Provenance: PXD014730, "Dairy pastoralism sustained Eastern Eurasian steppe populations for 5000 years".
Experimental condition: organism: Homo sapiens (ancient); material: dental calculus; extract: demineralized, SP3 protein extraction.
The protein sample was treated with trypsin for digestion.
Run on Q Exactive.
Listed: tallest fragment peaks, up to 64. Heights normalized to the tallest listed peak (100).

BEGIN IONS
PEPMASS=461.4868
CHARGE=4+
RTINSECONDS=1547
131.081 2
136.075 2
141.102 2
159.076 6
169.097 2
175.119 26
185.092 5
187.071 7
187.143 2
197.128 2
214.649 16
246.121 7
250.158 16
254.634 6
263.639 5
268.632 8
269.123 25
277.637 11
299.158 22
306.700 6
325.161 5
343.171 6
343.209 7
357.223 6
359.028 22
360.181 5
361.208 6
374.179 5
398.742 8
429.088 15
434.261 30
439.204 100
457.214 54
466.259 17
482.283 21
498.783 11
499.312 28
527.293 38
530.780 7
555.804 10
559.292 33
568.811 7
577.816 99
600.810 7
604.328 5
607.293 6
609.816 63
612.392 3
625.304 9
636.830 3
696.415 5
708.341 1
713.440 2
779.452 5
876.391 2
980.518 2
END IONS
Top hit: EGRNPATGEAM(+15.99)TIPARR
Conf.: 99%
Modified residues: oxidation on M11
Calculated mass: 1841.9166 Da
Matched intensity: 80%
Cleavages seen: 12 of 16
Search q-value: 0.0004
Stretches of unproven order: E1-G2, A10-M11, P14-R16
Peak annotations: 141.10 -> internal-PA-CO; 159.08 -> a2; 169.10 -> internal-PA; 175.12 -> y1; 187.07 -> b2; 250.16 -> y4 2+; 268.63 -> b5-H2O 2+; 269.12 -> b5-NH3 2+; 277.64 -> b5 2+; 306.70 -> y5 2+; 325.16 -> b3-H2O; 343.17 -> b3; 357.22 -> y6 2+; 434.26 -> y8-CH4SO 2+; 439.20 -> b4-H2O; 457.21 -> b4; 466.26 -> y8 2+; 482.28 -> y4-NH3; 498.78 -> y9-CH4SO 2+; 499.31 -> y4; 527.29 -> y10-CH4SO 2+; 530.78 -> y9 2+; 559.29 -> y10 2+; 577.82 -> y11-CH4SO 2+; 600.81 -> y11-H2O 2+; 607.29 -> b6-H2O; 609.82 -> y11 2+; 612.39 -> y5; 625.30 -> b6; 696.42 -> y6-NH3; 708.34 -> b7-H2O; 713.44 -> y6